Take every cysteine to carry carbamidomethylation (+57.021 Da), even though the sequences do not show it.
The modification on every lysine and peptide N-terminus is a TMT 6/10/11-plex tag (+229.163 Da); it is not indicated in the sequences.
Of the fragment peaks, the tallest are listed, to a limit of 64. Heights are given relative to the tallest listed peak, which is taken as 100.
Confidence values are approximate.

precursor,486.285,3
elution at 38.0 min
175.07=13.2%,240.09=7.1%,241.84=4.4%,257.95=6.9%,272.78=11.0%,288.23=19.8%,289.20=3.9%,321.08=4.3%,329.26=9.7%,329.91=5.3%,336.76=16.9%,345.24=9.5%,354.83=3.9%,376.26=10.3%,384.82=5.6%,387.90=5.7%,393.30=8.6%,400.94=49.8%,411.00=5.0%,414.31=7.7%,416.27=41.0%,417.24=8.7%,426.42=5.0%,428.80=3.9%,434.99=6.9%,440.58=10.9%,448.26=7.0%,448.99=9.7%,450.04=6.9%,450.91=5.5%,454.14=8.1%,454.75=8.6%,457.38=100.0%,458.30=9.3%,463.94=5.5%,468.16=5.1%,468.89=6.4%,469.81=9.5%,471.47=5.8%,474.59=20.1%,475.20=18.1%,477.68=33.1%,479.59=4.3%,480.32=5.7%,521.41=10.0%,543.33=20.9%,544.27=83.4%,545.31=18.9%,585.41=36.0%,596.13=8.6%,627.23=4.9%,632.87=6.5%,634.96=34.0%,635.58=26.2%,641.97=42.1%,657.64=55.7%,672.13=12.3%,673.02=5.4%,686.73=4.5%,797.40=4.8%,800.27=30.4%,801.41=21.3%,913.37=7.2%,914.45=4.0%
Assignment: ALEEQLQQIR
Confidence in the match: 0.99
Modifications: only the fixed ones
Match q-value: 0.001
Taxon: Homo sapiens
Termini: one end was not made by the enzyme
Order not fixed by the main ion series: A1-L2
Identified fragments: 175.07 (y1), 272.78 (y4^2), 288.23 (y2), 329.26 (y5^2), 336.76 (b4^2), 393.30 (y6^2), 400.94 (b5^2), 414.31 (b2), 416.27 (y3), 417.24 (y3+i), 448.26 (b6-H2O^2), 457.38 (b6^2), 521.41 (b7^2), 543.33 (b3), 544.27 (y4), 545.31 (y4+i), 585.41 (b8^2), 632.87 (b9-H2O^2), 641.97 (b9^2), 800.27 (b5), 913.37 (b6)

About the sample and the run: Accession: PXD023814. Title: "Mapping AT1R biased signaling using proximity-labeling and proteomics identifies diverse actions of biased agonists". This one is from Homo sapiens. Sample conditions: material: cells (streptavidin-enriched proximity-labeled proteins); genotype: doxycycline-inducible AT1R-APEX overexpression; extract: biotin-streptavidin enrichment; method: TMT multiplexed labeling, Orbitrap. Digestion enzyme: trypsin. Fragmented by CID. The fragment scans are low resolution (about ±0.5 m/z).